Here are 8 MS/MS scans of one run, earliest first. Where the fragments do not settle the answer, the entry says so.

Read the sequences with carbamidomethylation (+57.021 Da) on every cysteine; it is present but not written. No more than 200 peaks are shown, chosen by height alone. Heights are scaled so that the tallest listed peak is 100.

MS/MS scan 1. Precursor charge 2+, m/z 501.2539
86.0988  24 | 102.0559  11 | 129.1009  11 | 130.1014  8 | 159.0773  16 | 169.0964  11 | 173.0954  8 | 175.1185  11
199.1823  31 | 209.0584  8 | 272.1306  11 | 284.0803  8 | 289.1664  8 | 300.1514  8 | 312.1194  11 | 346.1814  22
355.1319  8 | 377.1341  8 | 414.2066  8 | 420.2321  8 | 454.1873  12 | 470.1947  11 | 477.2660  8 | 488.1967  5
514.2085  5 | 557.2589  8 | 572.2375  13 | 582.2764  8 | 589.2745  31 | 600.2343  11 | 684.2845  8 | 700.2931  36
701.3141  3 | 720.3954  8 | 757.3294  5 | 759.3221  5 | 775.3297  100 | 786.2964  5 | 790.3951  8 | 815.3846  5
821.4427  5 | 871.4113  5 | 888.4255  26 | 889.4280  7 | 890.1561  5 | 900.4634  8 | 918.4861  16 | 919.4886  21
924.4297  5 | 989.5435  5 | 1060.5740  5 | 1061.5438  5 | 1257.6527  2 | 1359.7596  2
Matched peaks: none
Peptide candidates: no reliable match
Observed mass: 1000.493 Da

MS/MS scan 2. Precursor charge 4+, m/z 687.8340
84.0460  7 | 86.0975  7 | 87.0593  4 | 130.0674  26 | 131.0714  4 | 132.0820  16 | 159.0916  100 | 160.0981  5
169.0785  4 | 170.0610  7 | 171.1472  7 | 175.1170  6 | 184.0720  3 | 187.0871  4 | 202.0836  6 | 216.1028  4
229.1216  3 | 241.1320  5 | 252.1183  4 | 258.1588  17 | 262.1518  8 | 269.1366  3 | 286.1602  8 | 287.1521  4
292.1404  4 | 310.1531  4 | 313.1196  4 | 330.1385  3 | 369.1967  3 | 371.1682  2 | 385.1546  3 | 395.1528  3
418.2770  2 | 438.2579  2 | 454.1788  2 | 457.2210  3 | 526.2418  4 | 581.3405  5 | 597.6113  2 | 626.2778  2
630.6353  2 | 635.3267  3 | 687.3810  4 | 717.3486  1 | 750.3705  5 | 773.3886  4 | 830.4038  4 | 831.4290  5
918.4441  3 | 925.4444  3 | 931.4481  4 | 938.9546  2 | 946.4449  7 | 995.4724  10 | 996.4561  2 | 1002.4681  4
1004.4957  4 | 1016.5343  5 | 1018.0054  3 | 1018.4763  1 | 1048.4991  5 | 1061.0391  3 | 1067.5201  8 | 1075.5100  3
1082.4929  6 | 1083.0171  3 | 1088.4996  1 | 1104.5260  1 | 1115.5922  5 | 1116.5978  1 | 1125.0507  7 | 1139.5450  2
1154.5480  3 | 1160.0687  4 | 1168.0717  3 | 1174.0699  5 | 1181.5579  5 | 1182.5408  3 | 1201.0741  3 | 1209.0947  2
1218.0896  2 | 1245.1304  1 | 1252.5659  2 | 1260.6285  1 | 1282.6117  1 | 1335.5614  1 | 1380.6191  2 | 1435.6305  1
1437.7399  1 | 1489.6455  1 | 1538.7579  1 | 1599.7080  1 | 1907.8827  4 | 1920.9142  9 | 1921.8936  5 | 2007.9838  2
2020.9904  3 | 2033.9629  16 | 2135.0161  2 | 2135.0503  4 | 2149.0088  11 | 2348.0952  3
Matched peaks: none
Peptide candidates: unidentified
Observed mass: 2747.307 Da

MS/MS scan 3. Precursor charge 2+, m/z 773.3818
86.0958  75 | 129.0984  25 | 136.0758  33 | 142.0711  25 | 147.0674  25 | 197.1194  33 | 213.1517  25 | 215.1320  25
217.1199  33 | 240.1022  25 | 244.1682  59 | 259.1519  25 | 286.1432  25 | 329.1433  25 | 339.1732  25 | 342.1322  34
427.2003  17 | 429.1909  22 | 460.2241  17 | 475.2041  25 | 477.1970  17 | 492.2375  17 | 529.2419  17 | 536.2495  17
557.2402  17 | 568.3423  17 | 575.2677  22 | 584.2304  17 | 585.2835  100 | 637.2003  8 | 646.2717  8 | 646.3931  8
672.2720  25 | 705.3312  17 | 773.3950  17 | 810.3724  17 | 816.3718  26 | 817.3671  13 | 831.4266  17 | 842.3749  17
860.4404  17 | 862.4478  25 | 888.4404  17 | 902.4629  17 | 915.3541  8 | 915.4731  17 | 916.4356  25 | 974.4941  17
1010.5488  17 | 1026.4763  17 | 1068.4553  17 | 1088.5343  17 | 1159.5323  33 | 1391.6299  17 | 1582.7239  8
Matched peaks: none
Peptide candidates: unknown
Observed mass: 1544.749 Da

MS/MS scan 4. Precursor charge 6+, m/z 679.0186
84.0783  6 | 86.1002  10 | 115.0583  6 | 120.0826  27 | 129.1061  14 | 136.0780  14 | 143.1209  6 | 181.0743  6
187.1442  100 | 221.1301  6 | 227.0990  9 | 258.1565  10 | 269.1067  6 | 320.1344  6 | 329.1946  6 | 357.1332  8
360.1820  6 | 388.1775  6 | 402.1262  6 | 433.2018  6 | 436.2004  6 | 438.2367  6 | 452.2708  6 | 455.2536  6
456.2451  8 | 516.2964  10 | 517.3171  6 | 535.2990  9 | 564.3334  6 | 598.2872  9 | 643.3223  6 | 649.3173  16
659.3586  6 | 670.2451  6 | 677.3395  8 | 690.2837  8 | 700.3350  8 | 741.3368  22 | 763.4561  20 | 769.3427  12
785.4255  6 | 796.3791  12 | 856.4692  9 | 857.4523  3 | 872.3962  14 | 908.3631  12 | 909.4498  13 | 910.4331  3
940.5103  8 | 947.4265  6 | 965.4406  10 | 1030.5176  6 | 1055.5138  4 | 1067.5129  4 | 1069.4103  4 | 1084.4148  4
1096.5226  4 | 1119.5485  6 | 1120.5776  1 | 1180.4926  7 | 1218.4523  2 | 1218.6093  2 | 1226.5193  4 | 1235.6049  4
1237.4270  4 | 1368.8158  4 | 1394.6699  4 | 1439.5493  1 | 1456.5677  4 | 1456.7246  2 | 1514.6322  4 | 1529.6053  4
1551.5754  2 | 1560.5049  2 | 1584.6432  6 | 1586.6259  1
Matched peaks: none
Peptide candidates: unknown
Observed mass: 4068.068 Da

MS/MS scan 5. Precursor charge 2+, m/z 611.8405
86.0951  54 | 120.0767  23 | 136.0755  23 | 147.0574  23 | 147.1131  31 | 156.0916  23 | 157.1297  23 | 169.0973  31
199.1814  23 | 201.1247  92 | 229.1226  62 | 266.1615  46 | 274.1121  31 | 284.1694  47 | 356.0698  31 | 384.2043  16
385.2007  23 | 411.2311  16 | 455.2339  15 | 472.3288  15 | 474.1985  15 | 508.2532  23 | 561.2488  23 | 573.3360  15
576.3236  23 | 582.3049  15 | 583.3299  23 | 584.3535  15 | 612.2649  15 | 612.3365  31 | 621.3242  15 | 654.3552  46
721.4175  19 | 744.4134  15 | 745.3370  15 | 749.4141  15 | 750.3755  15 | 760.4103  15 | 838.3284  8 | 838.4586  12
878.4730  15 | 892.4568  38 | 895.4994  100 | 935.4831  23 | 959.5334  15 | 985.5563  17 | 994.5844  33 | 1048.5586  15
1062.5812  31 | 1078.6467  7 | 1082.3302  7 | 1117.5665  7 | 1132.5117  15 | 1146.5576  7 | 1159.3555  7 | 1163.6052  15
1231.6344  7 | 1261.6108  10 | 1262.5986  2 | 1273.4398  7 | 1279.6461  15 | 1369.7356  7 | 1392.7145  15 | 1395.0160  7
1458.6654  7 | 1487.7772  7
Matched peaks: y1 +K at 147.1131 | y2 +H at 284.1694 | y5 +ADL at 583.3299 | y6 +A at 654.3552 | y9 +GAL at 895.4994 | y10 +V at 994.5844 | b2 +DL at 229.1226 | b4 +VG at 385.2007 | y2-H2O at 266.1615 | y8-NH3(2+) at 411.2311 | y9-NH3 at 878.4730 | a2 at 201.1247 | imm L/I at 86.0951
Peptide candidates:
1. DLVGALAADLHK: favoured
Observed mass: 1221.666 Da

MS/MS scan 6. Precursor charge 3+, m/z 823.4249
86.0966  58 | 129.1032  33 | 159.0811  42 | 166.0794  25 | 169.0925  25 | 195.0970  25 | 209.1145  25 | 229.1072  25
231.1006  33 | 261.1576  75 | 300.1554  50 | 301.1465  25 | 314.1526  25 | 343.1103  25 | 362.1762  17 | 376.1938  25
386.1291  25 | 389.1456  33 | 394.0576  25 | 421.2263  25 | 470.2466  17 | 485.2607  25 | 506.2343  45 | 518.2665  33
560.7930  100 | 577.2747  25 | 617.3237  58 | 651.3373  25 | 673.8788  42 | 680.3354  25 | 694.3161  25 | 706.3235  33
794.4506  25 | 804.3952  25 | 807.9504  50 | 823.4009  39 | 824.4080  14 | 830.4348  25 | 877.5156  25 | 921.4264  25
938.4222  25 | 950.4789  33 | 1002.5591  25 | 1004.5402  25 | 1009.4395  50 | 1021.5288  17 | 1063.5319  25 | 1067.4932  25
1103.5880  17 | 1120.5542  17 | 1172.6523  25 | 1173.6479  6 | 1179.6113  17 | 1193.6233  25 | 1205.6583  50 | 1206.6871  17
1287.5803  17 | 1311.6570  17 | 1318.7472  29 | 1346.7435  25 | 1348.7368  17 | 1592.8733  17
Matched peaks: none
Peptide candidates: unassigned
Observed mass: 2467.253 Da

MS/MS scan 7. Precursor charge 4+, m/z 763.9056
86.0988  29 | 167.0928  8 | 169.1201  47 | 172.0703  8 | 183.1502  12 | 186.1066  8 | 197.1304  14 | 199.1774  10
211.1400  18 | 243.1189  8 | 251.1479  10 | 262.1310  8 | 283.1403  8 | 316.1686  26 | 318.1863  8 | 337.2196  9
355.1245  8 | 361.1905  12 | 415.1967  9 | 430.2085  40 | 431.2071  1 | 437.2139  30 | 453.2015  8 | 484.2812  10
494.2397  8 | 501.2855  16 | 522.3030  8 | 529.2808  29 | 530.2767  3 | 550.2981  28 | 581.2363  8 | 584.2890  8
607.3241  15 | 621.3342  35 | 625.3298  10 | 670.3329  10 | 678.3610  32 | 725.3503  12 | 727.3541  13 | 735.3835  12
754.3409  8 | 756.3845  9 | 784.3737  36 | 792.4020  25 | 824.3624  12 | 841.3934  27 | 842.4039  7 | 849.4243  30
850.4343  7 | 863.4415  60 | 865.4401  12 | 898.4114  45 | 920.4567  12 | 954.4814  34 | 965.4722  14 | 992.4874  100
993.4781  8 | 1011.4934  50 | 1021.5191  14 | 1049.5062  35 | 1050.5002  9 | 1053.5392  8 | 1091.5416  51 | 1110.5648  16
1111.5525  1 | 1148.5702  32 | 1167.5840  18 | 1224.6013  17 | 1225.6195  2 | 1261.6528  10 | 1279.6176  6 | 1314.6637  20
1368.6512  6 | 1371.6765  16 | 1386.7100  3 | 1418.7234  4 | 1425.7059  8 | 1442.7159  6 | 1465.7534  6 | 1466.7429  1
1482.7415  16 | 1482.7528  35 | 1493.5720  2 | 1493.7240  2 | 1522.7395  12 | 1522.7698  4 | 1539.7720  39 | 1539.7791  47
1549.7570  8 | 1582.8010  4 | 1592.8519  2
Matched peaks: none
Peptide candidates: no confident match
Observed mass: 3051.593 Da

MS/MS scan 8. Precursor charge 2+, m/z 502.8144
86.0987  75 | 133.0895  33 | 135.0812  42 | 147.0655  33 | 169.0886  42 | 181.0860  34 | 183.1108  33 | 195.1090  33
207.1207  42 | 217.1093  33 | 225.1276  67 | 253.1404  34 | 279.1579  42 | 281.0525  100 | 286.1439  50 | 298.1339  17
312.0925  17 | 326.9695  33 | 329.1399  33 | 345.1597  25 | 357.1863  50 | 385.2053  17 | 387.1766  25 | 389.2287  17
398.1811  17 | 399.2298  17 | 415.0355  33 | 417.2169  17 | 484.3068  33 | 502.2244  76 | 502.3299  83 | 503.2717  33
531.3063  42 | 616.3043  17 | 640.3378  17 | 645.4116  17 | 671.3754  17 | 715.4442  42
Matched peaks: none
Peptide candidates: no confident match
Observed mass: 1003.614 Da

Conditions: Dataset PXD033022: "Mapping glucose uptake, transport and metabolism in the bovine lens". The sample was prepared from Bos taurus. The study maps glucose uptake, transport and metabolism across regions of ex vivo cultured bovine lenses, using MALDI imaging of stable isotope-labelled glucose metabolites over incubation times. A gel-based proteomics arm detects glucose transporters (GLUTs) in micro-dissected epithelium and fibre cell regions of fresh lenses. The protease here was trypsin. Which instrument? TripleTOF 5600.